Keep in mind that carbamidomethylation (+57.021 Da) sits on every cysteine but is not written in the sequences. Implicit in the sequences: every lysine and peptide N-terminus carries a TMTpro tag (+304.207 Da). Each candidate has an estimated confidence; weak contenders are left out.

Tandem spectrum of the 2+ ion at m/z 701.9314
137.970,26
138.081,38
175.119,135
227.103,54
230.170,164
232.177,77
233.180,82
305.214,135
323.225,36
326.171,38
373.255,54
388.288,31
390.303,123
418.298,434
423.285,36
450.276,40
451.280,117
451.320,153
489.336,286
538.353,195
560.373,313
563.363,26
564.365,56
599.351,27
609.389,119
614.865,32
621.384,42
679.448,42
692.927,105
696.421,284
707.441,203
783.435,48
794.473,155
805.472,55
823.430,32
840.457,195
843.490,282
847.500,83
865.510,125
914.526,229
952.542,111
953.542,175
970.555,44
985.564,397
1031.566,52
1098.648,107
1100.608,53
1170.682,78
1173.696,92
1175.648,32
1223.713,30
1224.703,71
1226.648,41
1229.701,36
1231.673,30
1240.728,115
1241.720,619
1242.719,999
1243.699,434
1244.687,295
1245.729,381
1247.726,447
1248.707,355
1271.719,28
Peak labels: 451.320 -> y(1)+, 538.353 -> y(2)+, 609.389 -> y(3)+, 696.421 -> y(4)+, 843.490 -> y(5)+, 914.526 -> y(6)+, 985.564 -> y(7)+, 418.298 -> b(1)+, 489.336 -> b(2)+, 560.373 -> b(3)+, 707.441 -> b(4)+, 794.473 -> b(5)+, 865.510 -> b(6)+, 952.542 -> b(7)+, 847.500 -> b(6)-H2O+, 390.303 -> a(1)+, 679.448 -> a(4)+, 692.927 -> precursor-H2O++, 305.214 -> intact tag
What it could be:
  LAAFSASK [high, 99%]
Chemical formula: C52[13C]14H109N11[15N]4O17 | Calculated monoisotopic mass: 1401.8477 Da | Bond coverage: 7 of 7 | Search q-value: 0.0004 | Precursor neutral mass: 1401.848 Da | Cleavage: one end was not made by the enzyme

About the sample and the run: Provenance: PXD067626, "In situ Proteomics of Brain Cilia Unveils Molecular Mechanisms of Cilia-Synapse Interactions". Sample origin: Mus musculus. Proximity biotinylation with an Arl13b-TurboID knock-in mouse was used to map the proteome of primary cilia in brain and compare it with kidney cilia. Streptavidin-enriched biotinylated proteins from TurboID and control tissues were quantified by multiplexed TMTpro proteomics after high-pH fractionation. The sample: extract: streptavidin-enriched biotinylated proteins; fraction: fraction 11. Enzyme used for proteolysis: trypsin. The method of fragmentation was HCD.